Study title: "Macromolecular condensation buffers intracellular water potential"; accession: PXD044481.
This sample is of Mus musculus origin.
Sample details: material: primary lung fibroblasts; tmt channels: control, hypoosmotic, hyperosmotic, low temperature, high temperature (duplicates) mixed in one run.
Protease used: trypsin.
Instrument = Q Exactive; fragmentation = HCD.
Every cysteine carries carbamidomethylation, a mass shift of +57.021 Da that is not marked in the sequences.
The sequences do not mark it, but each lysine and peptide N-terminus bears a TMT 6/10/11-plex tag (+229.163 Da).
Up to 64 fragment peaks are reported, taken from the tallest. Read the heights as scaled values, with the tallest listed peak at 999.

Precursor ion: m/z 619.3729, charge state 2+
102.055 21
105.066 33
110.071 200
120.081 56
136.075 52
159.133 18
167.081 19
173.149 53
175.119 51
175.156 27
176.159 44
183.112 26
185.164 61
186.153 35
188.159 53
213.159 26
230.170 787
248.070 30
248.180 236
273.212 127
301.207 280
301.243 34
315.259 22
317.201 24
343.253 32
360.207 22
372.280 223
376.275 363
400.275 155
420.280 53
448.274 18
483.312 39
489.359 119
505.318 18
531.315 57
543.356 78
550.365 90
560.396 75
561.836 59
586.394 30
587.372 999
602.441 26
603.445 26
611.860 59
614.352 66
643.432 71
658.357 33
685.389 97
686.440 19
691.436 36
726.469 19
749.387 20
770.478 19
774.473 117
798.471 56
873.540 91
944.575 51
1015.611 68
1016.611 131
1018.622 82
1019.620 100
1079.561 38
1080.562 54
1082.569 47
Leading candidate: AVMM[Oxidation]AIK
Conf.: 0.65
Not ruled out: AVM[Oxidation]MAIK - 0.35
Same sequence; the site is what is uncertain.
Protein: Isoleucine--tRNA ligase, cytoplasmic (Iars1, Q8BU30)
Neutral mass: 1236.731 Da
Interpreted peaks for the first candidate: 230.170 is tag ion, 273.212 is a1, 301.207 is b1, 372.280 is a2, 376.275 is y1, 400.275 is b2, 489.359 is y2, 531.315 is b3, 560.396 is y3, 587.372 is prec-CH4SO++, 614.352 is b4-CH4SO, 643.432 is y4-CH4SO, 685.389 is b5-CH4SO, 749.387 is b5, 774.473 is y5-CH4SO, 798.471 is b6-CH4SO, 873.540 is y6-CH4SO